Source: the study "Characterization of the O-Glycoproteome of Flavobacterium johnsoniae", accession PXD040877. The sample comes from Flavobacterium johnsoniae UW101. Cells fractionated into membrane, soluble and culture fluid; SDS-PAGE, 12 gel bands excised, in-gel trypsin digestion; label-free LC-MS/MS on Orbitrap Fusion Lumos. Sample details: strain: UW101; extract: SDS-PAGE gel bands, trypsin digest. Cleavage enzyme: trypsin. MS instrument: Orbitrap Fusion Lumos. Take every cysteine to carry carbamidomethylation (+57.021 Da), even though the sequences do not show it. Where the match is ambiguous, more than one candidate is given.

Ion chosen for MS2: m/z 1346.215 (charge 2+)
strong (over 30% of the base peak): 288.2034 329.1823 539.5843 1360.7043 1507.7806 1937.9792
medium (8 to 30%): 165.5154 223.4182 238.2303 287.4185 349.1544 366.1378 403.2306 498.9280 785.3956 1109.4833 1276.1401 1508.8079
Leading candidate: ITNLSILSNDIFENTTGLQTIDIR 60%
Precursor neutral mass: 2690.415 Da
Fragment matches: 288.2034 y2 | 403.2306 y3 | 1360.7043 y12 | 1507.7806 y13 | 329.1823 b3